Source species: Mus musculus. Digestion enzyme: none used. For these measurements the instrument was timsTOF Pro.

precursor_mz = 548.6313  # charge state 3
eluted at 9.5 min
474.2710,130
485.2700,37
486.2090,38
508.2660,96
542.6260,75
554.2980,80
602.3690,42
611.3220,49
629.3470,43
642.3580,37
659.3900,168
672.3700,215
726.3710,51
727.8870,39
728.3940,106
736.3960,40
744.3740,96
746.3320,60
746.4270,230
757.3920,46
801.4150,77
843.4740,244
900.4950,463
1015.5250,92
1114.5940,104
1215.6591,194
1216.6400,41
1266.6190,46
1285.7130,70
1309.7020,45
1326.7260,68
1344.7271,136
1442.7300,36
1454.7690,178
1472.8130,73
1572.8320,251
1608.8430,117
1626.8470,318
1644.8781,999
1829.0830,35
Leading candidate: ATQKTVDGPSGKLWR
Confidence in the match: 99%
Modifications: none
Elemental formula: C72H118N22O22
Monoisotopic mass: 1642.8791 Da
Share of listed intensity explained: 56%
Backbone bonds with an ion: 13 of 14
Fragment annotation: 900.4950 [y8], 1572.8320 [y14], 843.4740 [y7], 746.4270 [y6], 672.3700 [y12 2+], 1215.6591 [y11], 1454.7690 [y13-NH3], 659.3900 [y5], 474.2710 [y3], 1114.5940 [y10], 508.2660 [y9 2+], 744.3740 [b7], 1015.5250 [y9], 801.4150 [b8], 542.6260 [precursor-H2O 3+], 1326.7260 [y12-NH3], 726.3710 [b7-H2O], 629.3470 [b6], 602.3690 [y4], 736.3960 [y13 2+], 727.8870 [y13-NH3 2+], 642.3580 [b13 2+]